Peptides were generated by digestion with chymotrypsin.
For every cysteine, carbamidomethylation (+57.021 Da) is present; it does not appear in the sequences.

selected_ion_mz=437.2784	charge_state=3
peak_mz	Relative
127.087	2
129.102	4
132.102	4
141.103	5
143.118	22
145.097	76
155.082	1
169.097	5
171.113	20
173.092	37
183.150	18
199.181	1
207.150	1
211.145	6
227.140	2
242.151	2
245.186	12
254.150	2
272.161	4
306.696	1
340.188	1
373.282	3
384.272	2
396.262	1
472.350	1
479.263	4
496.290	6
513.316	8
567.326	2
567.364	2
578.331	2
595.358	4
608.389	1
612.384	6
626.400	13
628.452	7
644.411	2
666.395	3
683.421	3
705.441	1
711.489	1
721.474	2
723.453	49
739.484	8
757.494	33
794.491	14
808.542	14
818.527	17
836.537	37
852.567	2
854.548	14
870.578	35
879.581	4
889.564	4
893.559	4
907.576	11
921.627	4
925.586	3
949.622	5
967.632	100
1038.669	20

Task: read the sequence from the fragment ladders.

Neutral precursor mass: 1308.813 Da, from m/z 437.2784 at charge 3+.

From the C-terminus, the y series, with water plus one proton (19.018) as its origin:
y1 132.102: +113.084 = L/I
y2 245.186: +113.084 = L/I
y3 373.282: +128.096 = K
y4 472.350: +99.068 = V
y5 628.452: +156.102 = R
y6 757.494: +129.042 = E
y7 870.578: +113.084 = L/I
y8 967.632: +97.054 = P
y9 1038.669: +71.037 = A
Going from the last y ion to the whole peptide (MH+): 271.15 = residues left unassigned

Beginning at a proton (1.007), read the b ions from the N-terminus:
b2 173.092: +172.085 = a mass that would fit A + T
b3 272.161: +99.069 = V

Reading, N- to C-terminus: [172.085]VAPLERVKLL (unresolved stretches are given as masses). L = Leu or Ile.

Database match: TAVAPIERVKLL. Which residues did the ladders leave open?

TA weighs 172.085, for the gap of 172.085.
The peptide's calculated mass is 1308.813 Da.

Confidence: very strong
Identified fragments: 132.10 [y1], 245.19 [y2], 373.28 [y3], 472.35 [y4], 628.45 [y5], 757.49 [y6], 870.58 [y7], 967.63 [y8], 1038.67 [y9], 173.09 [b2], 272.16 [b3], 739.48 [y6-H2O], 852.57 [y7-H2O], 949.62 [y8-H2O], 155.08 [b2-H2O], 254.15 [b3-H2O], 145.10 [a2], 141.10 [internal AP-CO], 143.12 [internal AV-CO], 169.10 [internal AP], 171.11 [internal AV], 183.15 [internal PI-CO], 211.15 [internal PI], 242.15 [internal AVA], 340.19 [internal PIE], 384.27 [internal RVK], 496.29 [internal PIER], 513.32 [internal ERVK], 595.36 [internal PIERV], 723.45 [internal PIERVK]